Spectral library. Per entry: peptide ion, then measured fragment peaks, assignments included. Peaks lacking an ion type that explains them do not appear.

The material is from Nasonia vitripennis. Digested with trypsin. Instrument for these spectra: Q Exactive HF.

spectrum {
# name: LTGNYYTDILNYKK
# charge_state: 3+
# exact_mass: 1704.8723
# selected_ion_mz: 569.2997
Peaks
	[129.102, 7382] <y1-H2O+>
	[130.086, 1494] <y1-NH3+>
	[136.076, 9999] <imm. Y>
	[147.113, 2942] <y1+>
	[187.144, 2759] <a2+>
	[197.128, 939] <b2-H2O+>
	[215.139, 1783] <b2+>
	[244.165, 2500] <a3+>
	[335.134, 976] <int GNY>
	[552.314, 1385] <y4+>
	[665.396, 1432] <y5+>
	[746.380, 1052] <y12++>
	[893.514, 1155] <y7+>
	[994.557, 2240] <y8+>
	[1157.623, 1791] <y9+>
}
Estimated confidence: very strong, 99%

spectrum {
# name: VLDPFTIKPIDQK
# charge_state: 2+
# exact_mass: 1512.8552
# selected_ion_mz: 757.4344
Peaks
	[120.081, 1514] <imm. F>
	[129.102, 3523] <y1-H2O+>
	[130.086, 882] <y1-NH3+>
	[147.112, 1731] <y1+>
	[185.164, 4248] <a2+>
	[213.159, 2590] <b2+>
	[217.133, 1640] <int PF-CO>
	[245.127, 1339] <int PF>
	[257.160, 2051] <y2-H2O+>
	[258.144, 3159] <y2-NH3+>
	[275.171, 3235] <y2+>
	[328.190, 1907] <b3+>
	[346.175, 1352] <int PFT>
	[390.198, 817] <y3+>
	[459.262, 582] <int PFTI>
	[461.199, 585] <int DPFT>
	[545.319, 647] <y9++>
	[582.322, 733] <y5-H2O+>
	[584.838, 1599] <y10-H2O++>
	[587.356, 659] <int PFTIK>
	[593.843, 9999] <y10++>
	[600.333, 5131] <y5+>
	[651.358, 2612] <y11++>
	[728.430, 2627] <y6+>
	[786.443, 598] <b7+>
	[841.517, 1494] <y7+>
	[942.565, 2379] <y8+>
	[1089.630, 958] <y9+>
	[1186.680, 3171] <y10+>
	[1239.696, 1124] <b11+>
	[1301.703, 1362] <y11+>
}
Estimated confidence: very strong, 99%

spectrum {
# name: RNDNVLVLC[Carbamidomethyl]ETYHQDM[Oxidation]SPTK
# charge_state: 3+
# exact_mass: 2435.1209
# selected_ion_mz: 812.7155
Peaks
	[345.213, 4390] <y3+>
	[386.176, 2692] <b3+>
	[480.214, 3276] <y8++>
	[579.283, 3312] <y5+>
	[599.291, 5312] <b5+>
	[694.305, 2028] <y6+>
	[712.372, 7303] <b6+>
	[791.380, 9999] <precursor-CH4SO+++>
	[806.715, 2806] <precursor-H2O+++>
	[807.038, 4964] <precursor-NH3+++>
	[822.363, 4165] <y7+>
	[924.528, 5383] <b8+>
	[929.432, 4417] <b15++>
	[959.423, 5093] <y8+>
	[960.448, 4368] <y16-NH3++>
	[1046.480, 1961] <b17++>
	[1122.488, 2148] <y9+>
	[1213.604, 2381] <b10+>
	[1314.664, 2386] <b11+>
	[1477.720, 3250] <b12+>
}
Estimated confidence: very strong, 99%

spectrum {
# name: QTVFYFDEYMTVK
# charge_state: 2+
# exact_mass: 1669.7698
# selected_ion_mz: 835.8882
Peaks
	[120.081, 9999] <imm. F>
	[129.102, 3355] <y1-H2O+>
	[136.075, 4596] <imm. Y>
	[147.112, 2751] <y1+>
	[173.128, 3707] <int TV-CO>
	[201.123, 2257] <int TV>
	[212.102, 4340] <b2-H2O+>
	[230.113, 3247] <b2+>
	[311.170, 3314] <b3-H2O+>
	[312.153, 1479] <b3-NH3+>
	[329.181, 1652] <b3+>
	[347.228, 1981] <y3+>
	[459.223, 1932] <b4-NH3+>
	[478.269, 1613] <y4+>
	[770.379, 1664] <y6+>
	[826.886, 1778] <precursor-H2O++>
	[885.398, 2423] <y7+>
	[1032.468, 5277] <y8+>
	[1195.533, 4221] <y9+>
	[1342.597, 3486] <y10+>
}
Estimated confidence: strong, 90%

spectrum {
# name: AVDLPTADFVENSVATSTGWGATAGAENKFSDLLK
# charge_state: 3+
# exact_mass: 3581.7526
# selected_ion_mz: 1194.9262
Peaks
	[286.139, 9999] <b3+>
	[371.228, 1612] <a4+>
	[373.280, 682] <y3+>
	[385.171, 1538] <int PTAD>
	[399.223, 929] <b4+>
	[532.239, 586] <int PTADF>
	[631.306, 742] <int PTADFV>
	[722.409, 465] <y6+>
	[964.549, 566] <y8+>
	[1027.508, 589] <y20++>
	[1093.587, 443] <y9+>
	[1112.560, 501] <y22++>
	[1156.092, 545] <y23++>
	[1213.110, 687] <y24++>
	[1221.645, 1349] <y11+>
	[1277.623, 1612] <y25++>
	[1292.682, 858] <y12+>
	[1327.159, 1097] <y26++>
	[1393.730, 1067] <y13+>
	[1400.693, 1097] <y27++>
	[1458.208, 1260] <y28++>
	[1493.726, 702] <y29++>
	[1521.789, 1543] <y15+>
	[1544.252, 586] <y30++>
	[1583.769, 681] <y31-H2O++>
	[1584.269, 1440] <y31-NH3++>
	[1592.773, 4736] <y31++>
	[1707.852, 819] <y16+>
	[1764.892, 873] <y17+>
	[1865.938, 525] <y18+>
	[1952.975, 746] <y19+>
	[2054.015, 704] <y20+>
	[2125.053, 914] <y21+>
}
Estimated confidence: very strong, 99%